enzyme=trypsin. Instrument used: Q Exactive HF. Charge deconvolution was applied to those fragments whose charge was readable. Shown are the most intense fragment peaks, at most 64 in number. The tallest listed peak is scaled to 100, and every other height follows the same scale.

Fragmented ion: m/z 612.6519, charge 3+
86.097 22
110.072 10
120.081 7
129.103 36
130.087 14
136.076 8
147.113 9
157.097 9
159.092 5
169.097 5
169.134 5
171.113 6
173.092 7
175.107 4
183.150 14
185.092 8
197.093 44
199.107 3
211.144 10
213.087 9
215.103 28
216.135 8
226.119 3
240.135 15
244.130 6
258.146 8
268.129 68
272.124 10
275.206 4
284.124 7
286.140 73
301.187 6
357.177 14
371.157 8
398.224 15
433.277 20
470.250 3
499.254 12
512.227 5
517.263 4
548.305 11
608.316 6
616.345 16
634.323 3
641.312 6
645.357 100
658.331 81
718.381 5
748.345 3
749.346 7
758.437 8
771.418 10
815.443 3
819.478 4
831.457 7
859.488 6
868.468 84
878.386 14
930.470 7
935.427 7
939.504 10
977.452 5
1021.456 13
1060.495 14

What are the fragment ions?
147.113 → y1 +K
275.206 → y2 +K
433.277 → y4 +AS
548.305 → y5 +D
645.357 → y6 +P
758.437 → y7 +L
859.488 → y8 +T
157.097 → b2 +VG
272.124 → b3 +D
878.386 → b8
977.452 → b9 +V
130.087 → y1-NH3
1060.495 → b10-H2O
129.103 → a2
244.130 → a3
284.124 → int. PDA
371.157 → int. PDAS
499.254 → int. PDASK
86.097 → immonium L/I
120.081 → immonium F

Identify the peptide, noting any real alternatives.
VGDSFEKDVTLPDASKK
Match probability: 0.99

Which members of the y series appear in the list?
y1, y2, y4, y5, y6, y7 and y8.

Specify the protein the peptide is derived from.
AMP-activated protein kinase glycogen-binding domain-containing protein (BJF96_g7066, A0AA45AK35), residues 35 to 51.

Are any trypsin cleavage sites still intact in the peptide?
Count: 2. Location: after K7 and K16.

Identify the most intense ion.
At m/z 645.357 the ion is y6, which denotes the last 6 residues (PDASKK), charge 1+.